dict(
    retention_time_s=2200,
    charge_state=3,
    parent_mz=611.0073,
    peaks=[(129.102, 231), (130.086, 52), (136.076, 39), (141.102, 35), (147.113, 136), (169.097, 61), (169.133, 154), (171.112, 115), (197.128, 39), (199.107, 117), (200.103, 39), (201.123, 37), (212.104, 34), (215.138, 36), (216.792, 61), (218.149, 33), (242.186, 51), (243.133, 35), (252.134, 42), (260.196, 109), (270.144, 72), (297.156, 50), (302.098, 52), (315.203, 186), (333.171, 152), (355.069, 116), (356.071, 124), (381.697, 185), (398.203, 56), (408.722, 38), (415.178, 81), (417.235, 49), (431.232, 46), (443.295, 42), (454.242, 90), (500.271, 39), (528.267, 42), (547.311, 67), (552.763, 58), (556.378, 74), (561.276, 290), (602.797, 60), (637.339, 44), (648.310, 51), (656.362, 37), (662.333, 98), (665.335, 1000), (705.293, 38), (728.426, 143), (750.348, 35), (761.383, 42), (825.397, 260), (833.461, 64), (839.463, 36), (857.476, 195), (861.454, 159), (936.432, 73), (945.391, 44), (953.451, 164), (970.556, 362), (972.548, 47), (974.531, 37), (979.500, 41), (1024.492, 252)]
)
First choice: ARPEPNPVIEGDLKPAK - 0.98
Formula: C81H135N23O25
Monoisotopic mass: 1829.9999 Da
Precursor error: +0.1 ppm
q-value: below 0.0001
Species: Mus musculus
Observed mass: 1830.000 Da
Fragment assignments: 665.335 b6 | 970.556 y9 | 129.102 y1-H2O | 857.476 y8 | 315.203 y3 | 381.697 b7^2 | 861.454 b8 | 169.133 internal PV-CO | 333.171 b6^2 | 728.426 y7 | 147.113 y1 | 454.242 b4 | 415.178 internal IEGD | 556.378 y5 | 833.461 a8 | 169.097 internal PA | 302.098 internal EGD | 130.086 y1-NH3 | 242.186 internal LK | 648.310 b6-NH3 | 431.232 b8^2 | 637.339 a6 | 443.295 y4 | 197.128 internal PV | 201.123 y2-NH3 | 974.531 b9 | 839.463 y8-H2O | 215.138 internal IE-CO | 141.102 internal PA-CO | 243.133 internal IE | 212.104 internal PN | 218.149 y2
Probably mixed in: TPAQYDASELK [z=2] - 199.107 b2 | 260.196 y2 | 270.144 b3 | 398.203 b4 | 547.311 y5 | 662.333 y6 | 825.397 y7 | 953.451 y8 | 1024.492 y9

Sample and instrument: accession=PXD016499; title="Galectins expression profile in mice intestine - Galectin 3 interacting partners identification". This one is from Mus musculus. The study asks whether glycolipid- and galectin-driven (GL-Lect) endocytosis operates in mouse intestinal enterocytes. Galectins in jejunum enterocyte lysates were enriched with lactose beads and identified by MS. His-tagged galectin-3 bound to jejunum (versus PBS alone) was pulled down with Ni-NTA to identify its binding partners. The sample: strain: C57BL/6; material: jejunum enterocytes. Enzymatic digestion was performed using trypsin. Fragmented by HCD.